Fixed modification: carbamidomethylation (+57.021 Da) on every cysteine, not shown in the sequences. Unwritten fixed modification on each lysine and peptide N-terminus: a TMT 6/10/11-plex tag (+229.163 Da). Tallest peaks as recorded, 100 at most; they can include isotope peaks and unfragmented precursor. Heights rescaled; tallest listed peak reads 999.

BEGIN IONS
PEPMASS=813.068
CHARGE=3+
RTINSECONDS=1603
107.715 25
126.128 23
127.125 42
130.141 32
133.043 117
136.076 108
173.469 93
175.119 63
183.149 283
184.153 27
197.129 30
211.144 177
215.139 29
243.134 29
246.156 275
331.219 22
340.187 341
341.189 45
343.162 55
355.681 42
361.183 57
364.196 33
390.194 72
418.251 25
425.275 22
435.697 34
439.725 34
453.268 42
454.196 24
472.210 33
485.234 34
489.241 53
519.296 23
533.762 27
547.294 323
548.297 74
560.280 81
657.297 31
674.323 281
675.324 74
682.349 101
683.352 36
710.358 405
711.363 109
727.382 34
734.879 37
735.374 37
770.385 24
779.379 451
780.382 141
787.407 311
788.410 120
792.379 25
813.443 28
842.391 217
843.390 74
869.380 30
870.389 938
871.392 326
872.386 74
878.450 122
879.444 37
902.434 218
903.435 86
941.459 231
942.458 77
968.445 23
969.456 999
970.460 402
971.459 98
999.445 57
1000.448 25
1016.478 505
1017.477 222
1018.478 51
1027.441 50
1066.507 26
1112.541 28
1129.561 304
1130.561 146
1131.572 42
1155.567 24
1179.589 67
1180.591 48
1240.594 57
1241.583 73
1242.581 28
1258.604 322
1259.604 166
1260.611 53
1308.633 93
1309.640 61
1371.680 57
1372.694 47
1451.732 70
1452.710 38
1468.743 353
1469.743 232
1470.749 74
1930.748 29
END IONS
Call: TSEYCVPIEINDINAQDAR (0.99)
Modified residues: only the fixed ones; Molecular formula: C100[13C]4H166N27[15N]O37S; Theoretical neutral mass: 2436.1794 Da; Explained intensity: 85%; Bond coverage: 18 of 18; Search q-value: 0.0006; Protein match: Pherophorin domain-containing protein (CHLRE_24g755997v5, A0A2K3CN56); Position in protein: 510-528; Precursor neutral mass: 2436.182 Da
Marked peaks: 126.128 reporter ion, 127.125 reporter ion, 130.141 reporter ion, 133.043 Imm-C(cam), 136.076 Imm-Y, 175.119 y1, 183.149 int. PI-CO, 184.153 int. PI-CO M+1, 197.129 int. VP, 211.144 int. PI, 215.139 int. IE-CO, 243.134 int. IE, 246.156 y2, 331.219 b1, 340.187 int. PIE, 341.189 int. PIE M+1, 343.162 int. IND, 361.183 y3, 418.251 b2, 489.241 y4, 519.296 a3, 547.294 b3, 548.297 b3 M+1, 560.280 y5, 657.297 y6-NH3, 674.323 y6, 675.324 y6 M+1, 710.358 b4, 711.363 b4 M+1, 734.879 y13(2+), 735.374 y13(2+) M+1, 770.385 y7-NH3, 787.407 y7, 788.410 y7 M+1, 842.391 a5, 843.390 a5 M+1, 870.389 b5, 871.392 b5 M+1, 902.434 y8, 903.435 y8 M+1, 941.459 a6, 942.458 a6 M+1, 969.456 b6, 970.460 b6 M+1, 971.459 b6 M+2, 999.445 y9-NH3, 1000.448 y9-NH3 M+1, 1016.478 y9, 1017.477 y9 M+1, 1018.478 y9 M+2, 1066.507 b7, 1112.541 y10-NH3, 1129.561 y10, 1130.561 y10 M+1, 1131.572 y10 M+2, 1179.589 b8, 1180.591 b8 M+1, 1240.594 y11-H2O, 1241.583 y11-NH3, 1242.581 y11-NH3 M+1, 1258.604 y11, 1259.604 y11 M+1, 1260.611 y11 M+2, 1308.633 b9, 1309.640 b9 M+1, 1371.680 y12, 1372.694 y12 M+1, 1468.743 y13, 1469.743 y13 M+1, 1470.749 y13 M+2

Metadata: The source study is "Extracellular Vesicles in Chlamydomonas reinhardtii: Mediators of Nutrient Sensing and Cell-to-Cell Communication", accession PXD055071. Sample from Chlamydomonas reinhardtii. Cells grown in TAP or nitrogen-free TAP under continuous light at 25 °C; extracellular vesicles isolated from culture medium and proteins analysed by LC-MS/MS on an Orbitrap Fusion. Recorded for this sample: material: extracellular vesicles from culture medium. Proteins were subjected to digestion with trypsin. MS instrument: Orbitrap Fusion | fragmentation: HCD.